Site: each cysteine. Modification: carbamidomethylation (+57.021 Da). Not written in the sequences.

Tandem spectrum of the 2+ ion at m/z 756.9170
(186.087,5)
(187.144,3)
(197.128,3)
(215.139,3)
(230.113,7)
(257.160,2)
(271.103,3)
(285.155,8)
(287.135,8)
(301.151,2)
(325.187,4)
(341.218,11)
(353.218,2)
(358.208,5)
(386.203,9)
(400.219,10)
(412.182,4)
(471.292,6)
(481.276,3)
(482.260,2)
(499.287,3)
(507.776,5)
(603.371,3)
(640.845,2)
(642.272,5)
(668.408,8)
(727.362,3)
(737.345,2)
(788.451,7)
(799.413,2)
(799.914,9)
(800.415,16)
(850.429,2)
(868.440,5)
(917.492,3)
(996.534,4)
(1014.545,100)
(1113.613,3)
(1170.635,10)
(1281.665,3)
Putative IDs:
1. ITQGVPEGQTELLK - confident
PTMs: none | Calculated monoisotopic mass: 1511.8195 Da | Precursor mass error: -0.1 ppm | Source protein: Iron-sulfur cluster assembly factor IBA57 homolog, mitochondrial (CTHT_0070650, G0SHN3) | Position in protein: 269-282 | Taxon: Chaetomium thermophilum | Order taken from the database: I1-T2, G8-Q9, T10-K14
What each peak is:
186.09  int(QG)
187.14  a2
197.13  b2-H2O
215.14  b2
230.11  int(TQ)
285.16  int(QGV)
287.14  int(TQG)
325.19  b3-H2O
386.20  int(TQGV)
400.22  b4
412.18  int(PEGQ)
471.29  a5
481.28  b5-H2O
482.26  b5-NH3
499.29  b5
507.78  y9²⁺
603.37  y5
640.85  y12-H2O²⁺
642.27  int(PEGQTE)
788.45  y7
917.49  y8
996.53  y9-H2O
1014.55  y9
1113.61  y10
1170.64  y11
1281.67  y12-NH3

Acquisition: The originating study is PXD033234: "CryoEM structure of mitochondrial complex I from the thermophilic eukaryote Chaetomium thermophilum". The sample derives from Thermochaetoides thermophila. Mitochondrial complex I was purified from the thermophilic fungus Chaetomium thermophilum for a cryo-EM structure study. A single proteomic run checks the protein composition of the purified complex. Proteins were digested with trypsin. The instrument was Orbitrap Fusion Lumos, and the fragmentation method was HCD.